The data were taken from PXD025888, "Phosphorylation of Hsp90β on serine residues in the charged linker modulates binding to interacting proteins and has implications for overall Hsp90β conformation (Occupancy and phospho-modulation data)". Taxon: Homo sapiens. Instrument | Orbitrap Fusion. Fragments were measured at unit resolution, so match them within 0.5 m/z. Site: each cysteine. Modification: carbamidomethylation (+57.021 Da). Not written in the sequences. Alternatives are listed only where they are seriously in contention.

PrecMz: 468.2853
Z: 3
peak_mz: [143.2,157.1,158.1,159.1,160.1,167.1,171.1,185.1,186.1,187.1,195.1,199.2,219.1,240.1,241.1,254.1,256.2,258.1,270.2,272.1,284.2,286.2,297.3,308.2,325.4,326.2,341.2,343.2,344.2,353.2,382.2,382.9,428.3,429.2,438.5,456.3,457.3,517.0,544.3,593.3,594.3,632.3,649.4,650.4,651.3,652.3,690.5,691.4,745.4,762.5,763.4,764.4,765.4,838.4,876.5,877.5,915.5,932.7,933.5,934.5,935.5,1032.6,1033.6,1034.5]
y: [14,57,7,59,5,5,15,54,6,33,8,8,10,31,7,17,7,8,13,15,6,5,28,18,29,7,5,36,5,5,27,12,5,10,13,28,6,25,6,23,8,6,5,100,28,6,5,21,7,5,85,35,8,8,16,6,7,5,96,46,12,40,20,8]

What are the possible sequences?
IASVVGILGHLASR(+10.01)
Match confidence: 0.99
Other contenders: none

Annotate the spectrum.
mz,ion
650.4,y6
933.5,y9
763.4,y7
157.1,a2
185.1,y1 or b2
934.5,y9 isotope
1032.6,y10
343.2,y3
764.4,y7 isotope
456.3,y4
651.3,y6 isotope
297.3,y5^2+
382.2,y7^2+
517.0,y10^2+
593.3,y5
1033.6,y10 isotope
254.1,b3-H2O or y2-H2O
876.5,y8
272.1,y2 or b3
594.3,y5 isotope
915.5,y9-H2O
745.4,y7-H2O
877.5,y8 isotope
632.3,y6-H2O
457.3,y4 isotope
353.2,b4-H2O

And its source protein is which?
Integrator complex subunit 5 (INTS5, Q6P9B9), residues 291 to 304.